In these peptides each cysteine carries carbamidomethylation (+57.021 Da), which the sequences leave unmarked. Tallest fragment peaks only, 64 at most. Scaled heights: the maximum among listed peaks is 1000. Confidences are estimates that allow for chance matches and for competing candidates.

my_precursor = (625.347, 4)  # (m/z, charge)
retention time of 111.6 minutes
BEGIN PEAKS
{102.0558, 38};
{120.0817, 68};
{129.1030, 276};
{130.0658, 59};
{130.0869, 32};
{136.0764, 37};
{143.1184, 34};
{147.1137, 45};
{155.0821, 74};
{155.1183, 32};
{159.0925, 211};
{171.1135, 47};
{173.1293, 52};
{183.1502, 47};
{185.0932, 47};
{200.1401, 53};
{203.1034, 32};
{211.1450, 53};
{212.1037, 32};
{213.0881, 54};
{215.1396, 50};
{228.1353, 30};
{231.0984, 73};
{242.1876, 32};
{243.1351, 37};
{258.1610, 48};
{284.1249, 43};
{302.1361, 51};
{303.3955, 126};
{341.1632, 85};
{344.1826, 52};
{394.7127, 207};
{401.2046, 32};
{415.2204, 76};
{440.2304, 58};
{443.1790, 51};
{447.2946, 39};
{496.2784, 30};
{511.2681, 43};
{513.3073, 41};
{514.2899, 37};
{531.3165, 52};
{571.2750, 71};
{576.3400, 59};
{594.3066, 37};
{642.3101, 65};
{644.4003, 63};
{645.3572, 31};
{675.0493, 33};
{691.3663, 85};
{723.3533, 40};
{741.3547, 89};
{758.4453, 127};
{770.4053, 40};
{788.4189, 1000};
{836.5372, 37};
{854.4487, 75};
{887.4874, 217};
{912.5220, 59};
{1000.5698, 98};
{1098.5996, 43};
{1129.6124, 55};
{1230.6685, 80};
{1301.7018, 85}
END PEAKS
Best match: IKTTSINPGWVATEIVPDETKAK 0.99
PTMs: none
Elemental formula: C112H184N28O36
Backbone bonds with an ion: 16 of 22
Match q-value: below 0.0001
Order taken from the database: I1-K2, T3-S5, P8-G9, T20-A22
Fragment matches:
- y1, 147.1137
- y4, 447.2946
- y5, 576.3400
- y6, 691.3663
- y7, 788.4189
- y7^2, 394.7127
- y8, 887.4874
- y9, 1000.5698
- y10, 1129.6124
- y11, 1230.6685
- y12, 1301.7018
- b2, 242.1876
- b5, 531.3165
- b6, 644.4003
- b7, 758.4453
- b9, 912.5220
- b10, 1098.5996
- y1-H2O, 129.1030
- y1-NH3, 130.0869
- y2-H2O, 200.1401
- y7-H2O, 770.4053
- b5-H2O, 513.3073
- b5-NH3, 514.2899
- int(VA-CO), 143.1184
- int(PG), 155.0821
- int(VA), 171.1135
- int(PD-CO), 185.0932
- int(TT), 203.1034
- int(NP), 212.1037
- int(PD), 213.0881
- int(EI-CO), 215.1396
- int(IN), 228.1353
- int(TE), 231.0984
- int(EI), 243.1351
- int(ATE-H2O), 284.1249
- int(ATE), 302.1361
- int(PGW), 341.1632
- int(TEI), 344.1826
- int(VATE), 401.2046
- int(ATEI), 415.2204
- int(PGWV), 440.2304
- int(PDET), 443.1790
- int(PGWVA), 511.2681
- int(PDETK), 571.2750
- int(PDETKA), 642.3101
- immonium E, 102.0558
- immonium W, 159.0925

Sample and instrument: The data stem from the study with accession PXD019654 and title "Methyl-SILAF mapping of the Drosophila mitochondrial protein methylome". The sample was taken from Drosophila melanogaster. Protease used: trypsin. Fragmented using HCD.